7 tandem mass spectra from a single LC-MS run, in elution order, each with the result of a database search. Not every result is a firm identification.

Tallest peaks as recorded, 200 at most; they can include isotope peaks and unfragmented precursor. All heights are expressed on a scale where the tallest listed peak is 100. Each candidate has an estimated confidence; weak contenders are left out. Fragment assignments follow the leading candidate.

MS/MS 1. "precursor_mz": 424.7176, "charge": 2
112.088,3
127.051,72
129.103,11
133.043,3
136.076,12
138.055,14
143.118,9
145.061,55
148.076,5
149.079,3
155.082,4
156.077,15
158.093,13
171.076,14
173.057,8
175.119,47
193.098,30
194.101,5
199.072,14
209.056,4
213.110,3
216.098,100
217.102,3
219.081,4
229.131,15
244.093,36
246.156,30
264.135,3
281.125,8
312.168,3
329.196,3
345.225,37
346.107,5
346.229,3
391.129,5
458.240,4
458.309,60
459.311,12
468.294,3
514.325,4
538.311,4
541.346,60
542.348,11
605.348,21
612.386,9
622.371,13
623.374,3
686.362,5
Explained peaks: {"175.119": "y1", "246.156": "y2", "345.225": "y3", "458.309": "y4", "605.348": "y5", "173.057": "b1", "244.093": "b2", "391.129": "b3", "158.093": "y1-NH3", "229.131": "y2-NH3", "541.346": "y5-CH4SO", "612.386": "y6-CH4SO", "145.061": "a1", "216.098": "a2", "219.081": "int. AM(ox)", "112.088": "imm R-NH3", "217.102": "a2 13C", "346.229": "y3 13C", "459.311": "y4 13C", "542.348": "y5-CH4SO 13C"}
Best hit: (cam)-DAM(ox)LVAR
Confidence: fairly confident
Alternatives: -
Calculated monoisotopic mass: 847.4222 Da
Precursor error: -1.8 ppm
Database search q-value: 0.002

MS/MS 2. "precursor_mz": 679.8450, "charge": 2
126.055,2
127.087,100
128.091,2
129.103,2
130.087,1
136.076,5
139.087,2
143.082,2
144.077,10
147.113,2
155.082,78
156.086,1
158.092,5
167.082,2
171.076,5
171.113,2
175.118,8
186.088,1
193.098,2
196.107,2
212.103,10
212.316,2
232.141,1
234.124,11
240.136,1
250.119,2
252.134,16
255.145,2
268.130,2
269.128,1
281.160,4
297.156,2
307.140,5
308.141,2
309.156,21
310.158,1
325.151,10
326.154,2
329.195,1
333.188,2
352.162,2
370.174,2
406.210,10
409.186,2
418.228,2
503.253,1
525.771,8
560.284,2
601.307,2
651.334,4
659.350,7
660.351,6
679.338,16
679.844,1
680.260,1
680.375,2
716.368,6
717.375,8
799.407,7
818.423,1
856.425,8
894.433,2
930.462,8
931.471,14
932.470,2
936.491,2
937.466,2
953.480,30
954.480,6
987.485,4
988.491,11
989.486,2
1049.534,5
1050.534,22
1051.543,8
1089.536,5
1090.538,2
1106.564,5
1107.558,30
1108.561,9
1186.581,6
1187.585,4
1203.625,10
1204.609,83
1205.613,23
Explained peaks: {"175.118": "y1", "856.425": "y8", "953.480": "y9", "1050.534": "y10", "525.771": "y10++", "1107.558": "y11", "1204.609": "y12", "651.334": "y13++", "155.082": "b2", "252.134": "b3", "309.156": "b4", "406.210": "b5", "503.253": "b6", "716.368": "b9", "158.092": "y1-NH3", "1089.536": "y11-H2O", "1186.581": "y12-H2O", "234.124": "b3-H2O", "127.087": "a2", "281.160": "a4", "679.844": "p++", "143.082": "int. AA", "128.091": "a2 13C", "156.086": "b2 13C", "310.158": "b4 13C", "954.480": "y9 13C", "1051.543": "y10 13C", "1090.538": "y11-H2O 13C", "1108.561": "y11 13C", "1187.585": "y12-H2O 13C", "1205.613": "y12 13C"}
Best hit: GPPGPPAAASPFHR
Confidence: fairly confident
Alternatives: -
Calculated monoisotopic mass: 1357.6891 Da
Precursor error: -10.1 ppm
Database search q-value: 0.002

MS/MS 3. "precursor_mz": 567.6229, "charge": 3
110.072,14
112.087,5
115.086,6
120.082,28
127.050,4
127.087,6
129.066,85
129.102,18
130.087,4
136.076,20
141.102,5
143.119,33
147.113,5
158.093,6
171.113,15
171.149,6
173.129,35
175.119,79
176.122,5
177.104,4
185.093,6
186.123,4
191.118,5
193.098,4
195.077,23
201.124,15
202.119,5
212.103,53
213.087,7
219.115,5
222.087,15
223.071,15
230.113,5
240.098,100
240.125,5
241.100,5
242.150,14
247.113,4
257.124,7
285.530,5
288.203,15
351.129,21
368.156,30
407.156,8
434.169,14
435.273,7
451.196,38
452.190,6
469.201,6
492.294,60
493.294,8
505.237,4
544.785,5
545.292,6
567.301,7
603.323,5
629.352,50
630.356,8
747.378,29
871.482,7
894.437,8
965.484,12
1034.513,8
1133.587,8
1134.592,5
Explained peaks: {"747.378": "y6", "894.437": "y7", "965.484": "y8", "185.093": "y2-H2O", "112.087": "imm R-NH3", "120.082": "imm F", "136.076": "imm Y"}
Best hit: QKSSAYAAFQYRPPS
Confidence: tentative
Alternatives: -

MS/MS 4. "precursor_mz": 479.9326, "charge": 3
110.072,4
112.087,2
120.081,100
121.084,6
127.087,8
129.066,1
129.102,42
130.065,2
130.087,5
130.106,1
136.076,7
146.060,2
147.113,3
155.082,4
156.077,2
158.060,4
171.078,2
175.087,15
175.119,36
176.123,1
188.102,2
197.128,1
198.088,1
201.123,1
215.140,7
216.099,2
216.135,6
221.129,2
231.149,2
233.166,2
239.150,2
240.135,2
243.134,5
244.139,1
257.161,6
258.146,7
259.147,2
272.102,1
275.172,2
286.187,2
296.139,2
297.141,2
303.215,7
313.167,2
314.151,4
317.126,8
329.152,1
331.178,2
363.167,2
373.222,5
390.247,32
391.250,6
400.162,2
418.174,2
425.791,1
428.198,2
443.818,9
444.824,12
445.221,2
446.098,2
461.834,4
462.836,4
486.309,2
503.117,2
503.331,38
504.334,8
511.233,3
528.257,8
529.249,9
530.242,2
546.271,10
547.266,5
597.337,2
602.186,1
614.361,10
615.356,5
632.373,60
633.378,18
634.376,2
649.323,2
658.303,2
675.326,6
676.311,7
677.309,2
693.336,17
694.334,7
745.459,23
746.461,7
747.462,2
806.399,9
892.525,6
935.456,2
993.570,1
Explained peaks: {"175.119": "y1", "303.215": "y2", "390.247": "y3", "503.331": "y4", "632.373": "y5", "745.459": "y6", "892.525": "y7", "993.570": "y8", "331.178": "b2", "445.221": "b3", "546.271": "b4", "693.336": "b5", "935.456": "b7", "286.187": "y2-NH3", "373.222": "y3-NH3", "486.309": "y4-NH3", "614.361": "y5-H2O", "615.356": "y5-NH3", "313.167": "b2-H2O", "314.151": "b2-NH3", "428.198": "b3-NH3", "528.257": "b4-H2O", "675.326": "b5-H2O", "676.311": "b5-NH3", "188.102": "int. NT-CO", "198.088": "int. NT-H2O", "201.123": "int. LS", "215.140": "int. IE-CO", "216.099": "int. NT", "216.135": "int. SK", "243.134": "int. IE", "317.126": "int. W(ox)N", "363.167": "int. NTF", "400.162": "int. W(ox)NT-H2O", "418.174": "int. W(ox)NT", "112.087": "imm R-NH3", "120.081": "imm F", "121.084": "imm F 13C", "176.123": "y1 13C", "244.139": "int. IE 13C", "391.250": "y3 13C", "504.334": "y4 13C", "633.378": "y5 13C", "634.376": "y5 13C2", "677.309": "b5-NH3 13C", "694.334": "b5 13C", "746.461": "y6 13C", "747.462": "y6 13C2"}
Best hit: KW(ox)NTFIELSKR
Confidence: leaning
Alternatives: -

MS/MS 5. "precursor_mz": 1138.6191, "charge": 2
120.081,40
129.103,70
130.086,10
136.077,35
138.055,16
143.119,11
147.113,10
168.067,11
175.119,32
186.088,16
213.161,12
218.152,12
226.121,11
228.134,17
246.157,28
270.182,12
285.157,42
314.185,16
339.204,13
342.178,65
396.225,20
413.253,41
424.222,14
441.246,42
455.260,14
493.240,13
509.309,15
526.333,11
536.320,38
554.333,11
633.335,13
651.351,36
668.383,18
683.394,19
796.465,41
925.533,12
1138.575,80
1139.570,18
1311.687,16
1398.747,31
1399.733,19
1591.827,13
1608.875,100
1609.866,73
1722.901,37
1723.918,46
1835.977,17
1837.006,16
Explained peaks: no ion series assigned
Best hit: not identified

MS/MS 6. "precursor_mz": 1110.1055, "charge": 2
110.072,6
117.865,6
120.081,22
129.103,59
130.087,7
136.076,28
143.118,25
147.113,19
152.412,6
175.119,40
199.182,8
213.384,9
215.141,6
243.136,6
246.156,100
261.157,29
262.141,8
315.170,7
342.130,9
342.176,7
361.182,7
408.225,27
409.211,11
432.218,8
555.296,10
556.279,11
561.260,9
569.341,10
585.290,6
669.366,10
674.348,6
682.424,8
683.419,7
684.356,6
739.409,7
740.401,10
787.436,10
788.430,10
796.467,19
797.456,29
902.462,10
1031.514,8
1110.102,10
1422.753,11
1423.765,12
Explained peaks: {"147.113": "y1", "262.141": "y2", "409.211": "y3", "556.279": "y4", "669.366": "y5", "740.401": "y6", "1423.765": "y13", "569.341": "b6", "682.424": "b7", "796.467": "b8", "129.103": "y1-H2O", "130.087": "y1-NH3", "342.176": "int. VGQG", "585.290": "int. PLSSEA", "120.081": "imm F"}
Best hit: KVGQGVINPLSSEAVALFFN(deam)K
Confidence: leaning
Alternatives: -

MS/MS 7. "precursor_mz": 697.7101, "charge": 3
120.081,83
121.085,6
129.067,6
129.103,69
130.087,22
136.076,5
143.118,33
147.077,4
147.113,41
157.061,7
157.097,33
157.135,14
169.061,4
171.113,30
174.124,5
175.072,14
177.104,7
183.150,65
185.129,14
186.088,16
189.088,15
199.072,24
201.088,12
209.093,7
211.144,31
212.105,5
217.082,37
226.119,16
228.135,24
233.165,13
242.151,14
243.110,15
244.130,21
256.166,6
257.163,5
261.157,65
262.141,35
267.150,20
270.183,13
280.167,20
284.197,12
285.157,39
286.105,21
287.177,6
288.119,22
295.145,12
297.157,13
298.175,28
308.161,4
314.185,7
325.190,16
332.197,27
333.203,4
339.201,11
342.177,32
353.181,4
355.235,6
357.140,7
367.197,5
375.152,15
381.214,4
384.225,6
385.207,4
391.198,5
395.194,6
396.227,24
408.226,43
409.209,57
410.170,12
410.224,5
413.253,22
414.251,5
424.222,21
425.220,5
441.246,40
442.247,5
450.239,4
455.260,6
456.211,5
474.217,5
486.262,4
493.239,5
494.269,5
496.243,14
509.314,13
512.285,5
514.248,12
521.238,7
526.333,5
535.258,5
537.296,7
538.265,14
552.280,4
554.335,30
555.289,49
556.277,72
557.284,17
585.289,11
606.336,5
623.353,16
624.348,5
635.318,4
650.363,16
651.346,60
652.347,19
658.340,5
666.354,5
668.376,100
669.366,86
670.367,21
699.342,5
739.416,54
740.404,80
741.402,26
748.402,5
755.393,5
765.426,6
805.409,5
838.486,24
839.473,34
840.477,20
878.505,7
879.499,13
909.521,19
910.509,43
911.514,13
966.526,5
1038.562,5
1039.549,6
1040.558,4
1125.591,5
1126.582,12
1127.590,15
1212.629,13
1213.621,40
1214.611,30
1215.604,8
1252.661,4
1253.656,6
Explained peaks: {"147.113": "y1", "262.141": "y2", "409.209": "y3", "556.277": "y4", "669.366": "y5", "740.404": "y6", "839.473": "y7", "910.509": "y8", "1039.549": "y9", "1126.582": "y10", "1213.621": "y11", "157.097": "b2", "285.157": "b3", "342.177": "b4", "441.246": "b5", "554.335": "b6", "668.376": "b7", "765.426": "b8", "878.505": "b9", "1252.661": "b13", "130.087": "y1-NH3", "244.130": "y2-H2O", "391.198": "y3-H2O", "538.265": "y4-H2O", "555.289": "y10-NH3++", "267.150": "b3-H2O", "424.222": "b5-NH3", "537.296": "b6-NH3", "650.363": "b7-H2O", "651.346": "b7-NH3", "748.402": "b8-NH3", "129.103": "a2", "257.163": "a3", "314.185": "a4", "413.253": "a5", "526.333": "a6", "143.118": "int. AV-CO", "147.077": "int. SS-CO", "157.061": "int. SS-H2O", "157.135": "int. AL-CO", "171.113": "int. AV", "175.072": "int. SS", "183.150": "int. PL-CO", "185.129": "int. AL", "186.088": "int. GQ", "189.088": "int. SE-CO", "199.072": "int. SE-H2O", "201.088": "int. EA", "211.144": "int. PL", "212.105": "int. NP", "217.082": "int. SE", "228.135": "int. IN", "242.151": "int. AVA", "243.110": "int. GQG", "270.183": "int. GVI", "280.167": "int. PLS-H2O", "284.197": "int. VAL", "288.119": "int. SEA", "295.145": "int. FF", "298.175": "int. PLS", "325.190": "int. INP", "332.197": "int. ALF", "355.235": "int. AVAL", "375.152": "int. SSEA", "384.225": "int. GVIN", "385.207": "int. PLSS", "408.226": "int. LFF", "410.170": "int. FFN(deam)", "585.289": "int. PLSSEA", "120.081": "imm F", "121.085": "imm F 13C", "333.203": "int. ALF 13C", "442.247": "b5 13C", "557.284": "y4 13C", "652.347": "b7-NH3 13C", "670.367": "y5 13C", "741.402": "y6 13C", "840.477": "y7 13C", "911.514": "y8 13C", "1040.558": "y9 13C", "1127.590": "y10 13C", "1253.656": "b13 13C"}
Best hit: VGQGVINPLSSEAVALFFN(deam)K
Confidence: fairly confident
Alternatives: -
Calculated monoisotopic mass: 2090.1048 Da
Precursor error: +1.8 ppm

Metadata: In terms of species, the sample is from Corallium rubrum. Recorded for this sample: material: axial skeleton; extract: insoluble organic matrix (acetic acid insoluble); setting: aquarium-cultured colonies, 18 °C seawater. Digestion was done with trypsin. Run on Q Exactive HF.